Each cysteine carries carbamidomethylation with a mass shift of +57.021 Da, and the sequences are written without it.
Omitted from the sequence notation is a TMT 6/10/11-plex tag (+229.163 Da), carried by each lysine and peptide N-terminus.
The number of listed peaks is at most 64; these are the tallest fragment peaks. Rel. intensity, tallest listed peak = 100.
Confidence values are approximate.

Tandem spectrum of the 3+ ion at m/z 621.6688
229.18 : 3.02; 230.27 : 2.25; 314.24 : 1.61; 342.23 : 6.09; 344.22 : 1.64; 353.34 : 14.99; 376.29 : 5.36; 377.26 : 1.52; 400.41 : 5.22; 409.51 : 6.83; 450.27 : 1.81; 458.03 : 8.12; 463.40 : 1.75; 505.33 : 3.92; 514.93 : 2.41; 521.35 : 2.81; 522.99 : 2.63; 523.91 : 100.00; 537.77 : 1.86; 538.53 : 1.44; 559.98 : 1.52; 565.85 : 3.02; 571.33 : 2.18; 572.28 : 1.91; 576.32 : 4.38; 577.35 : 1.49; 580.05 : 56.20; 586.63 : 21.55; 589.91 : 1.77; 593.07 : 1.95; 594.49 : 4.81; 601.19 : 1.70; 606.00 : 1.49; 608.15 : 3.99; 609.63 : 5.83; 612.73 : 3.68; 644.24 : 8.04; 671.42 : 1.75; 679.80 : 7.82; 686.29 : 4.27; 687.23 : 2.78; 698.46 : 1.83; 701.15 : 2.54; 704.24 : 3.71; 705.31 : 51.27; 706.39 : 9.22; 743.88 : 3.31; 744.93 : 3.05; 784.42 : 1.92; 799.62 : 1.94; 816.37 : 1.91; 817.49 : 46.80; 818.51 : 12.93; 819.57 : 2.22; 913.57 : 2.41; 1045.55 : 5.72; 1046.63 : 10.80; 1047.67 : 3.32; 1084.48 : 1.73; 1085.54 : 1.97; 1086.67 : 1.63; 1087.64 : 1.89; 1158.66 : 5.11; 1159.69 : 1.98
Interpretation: LMETIPMIPSASTSR, probability 0.99
Chemical formula: C77[13C]4H140N19[15N]O25S2 | Monoisotopic mass: 1861.9844 Da | Error: +0.1 ppm | Intensity explained: 65% | Cleavages seen: 7 of 14 | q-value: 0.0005 | Source protein: Protein shisa-2 homolog (SHISA2, Q6UWI4) | Protein's organism: Homo sapiens
Fragment assignments:
353.34,y7^2+
458.03,b6^2+
521.35,y5
523.91,y10^2+
580.05,b8^2+
608.15,y6
704.24,b4
705.31,y7
706.39,y7 isotope
817.49,b5
1045.55,b7
1046.63,y10
1047.67,y10 isotope
1158.66,b8

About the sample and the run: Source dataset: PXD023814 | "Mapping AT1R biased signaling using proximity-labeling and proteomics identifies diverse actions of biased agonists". This one is from Homo sapiens. Experimental condition: material: cells (streptavidin-enriched proximity-labeled proteins); genotype: doxycycline-inducible AT1R-APEX overexpression; extract: biotin-streptavidin enrichment; method: TMT multiplexed labeling, Orbitrap. The protease used was trypsin. Fragmentation was done with CID. Low-resolution MS/MS; allow 0.5 m/z on fragment masses.